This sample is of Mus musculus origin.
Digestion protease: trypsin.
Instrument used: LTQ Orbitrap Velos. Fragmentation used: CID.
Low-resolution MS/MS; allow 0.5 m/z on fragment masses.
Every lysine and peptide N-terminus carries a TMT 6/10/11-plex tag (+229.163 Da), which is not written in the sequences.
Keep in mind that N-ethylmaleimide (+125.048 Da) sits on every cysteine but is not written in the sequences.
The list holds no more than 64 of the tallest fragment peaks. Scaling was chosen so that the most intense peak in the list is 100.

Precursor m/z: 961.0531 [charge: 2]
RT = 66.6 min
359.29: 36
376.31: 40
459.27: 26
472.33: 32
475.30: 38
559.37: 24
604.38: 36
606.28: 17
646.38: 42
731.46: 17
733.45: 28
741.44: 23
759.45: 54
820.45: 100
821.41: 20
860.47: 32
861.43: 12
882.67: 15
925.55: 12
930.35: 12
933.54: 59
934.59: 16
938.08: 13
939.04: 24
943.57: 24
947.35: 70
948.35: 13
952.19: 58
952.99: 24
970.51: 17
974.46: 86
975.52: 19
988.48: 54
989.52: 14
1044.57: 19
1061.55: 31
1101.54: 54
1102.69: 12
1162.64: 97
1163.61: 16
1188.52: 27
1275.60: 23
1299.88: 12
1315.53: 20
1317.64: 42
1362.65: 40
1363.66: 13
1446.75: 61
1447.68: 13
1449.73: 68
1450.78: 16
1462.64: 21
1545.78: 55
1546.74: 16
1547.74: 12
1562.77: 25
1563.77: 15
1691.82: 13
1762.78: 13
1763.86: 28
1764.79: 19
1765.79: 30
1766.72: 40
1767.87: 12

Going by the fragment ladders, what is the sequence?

The precursor is at m/z 961.0531, its charge is 2+, and its neutral mass is 1920.092 Da.

From the C-terminus, the y series, with water plus one proton (19.018) as its origin:
y1 376.31: +357.29 = K(+229.16)
y2 475.30: +98.99 = V
y3 604.38: +129.08 = E
y4 733.45: +129.07 = E
y5 820.45: +87.00 = S
y6 933.54: +113.09 = L/I
y7 1061.55: +128.01 = Q
y8 1162.64: +101.09 = T
y9 1275.60: +112.96 = L/I
y10 1362.65: +87.05 = S
y11 1449.73: +87.08 = S
y12 1562.77: +113.04 = L/I
Step from the final y ion to the whole peptide (MH+): 358.33 = E with the terminal +229.16

b fragments, read from the N-terminus, starting with one proton (1.007):
b1 359.29: +358.28 = E with the terminal +229.16
b2 472.33: +113.04 = L/I
b3 559.37: +87.04 = S
b4 646.38: +87.01 = S
b5 759.45: +113.07 = L/I
b6 860.47: +101.02 = T
b7 988.48: +128.01 = Q
b8 1101.54: +113.06 = L/I
b9 1188.52: +86.98 = S
b10 1317.64: +129.12 = E
b11 1446.75: +129.11 = E
b12 1545.78: +99.03 = V
(MH+ - H2O) less the final b ion: 357.31 = K(+229.16)

EISSLTQLSEEVK is the matched peptide, and its calculated mass is 1920.082 Da. The masses do not tell L from I, so that choice is not read from the ladders.

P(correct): 99%
Matched peaks: 376.31 y1, 475.30 y2, 604.38 y3, 733.45 y4, 820.45 y5, 933.54 y6, 1061.55 y7, 1162.64 y8, 1275.60 y9, 1362.65 y10, 1449.73 y11, 1562.77 y12, 359.29 b1, 472.33 b2, 559.37 b3, 646.38 b4, 759.45 b5, 860.47 b6, 988.48 b7, 1101.54 b8, 1188.52 b9, 1317.64 b10, 1446.75 b11, 1545.78 b12, 1044.57 y7-17, 741.44 b5-18, 970.51 b7-18, 731.46 a5, 952.19 p-18^2+, 821.41 y5 M+1, 861.43 b6 M+1, 934.59 y6 M+1, 989.52 b7 M+1, 1102.69 b8 M+1, 1163.61 y8 M+1, 1363.66 y10 M+1, 1447.68 b11 M+1, 1450.78 y11 M+1, 1546.74 b12 M+1, 1563.77 y12 M+1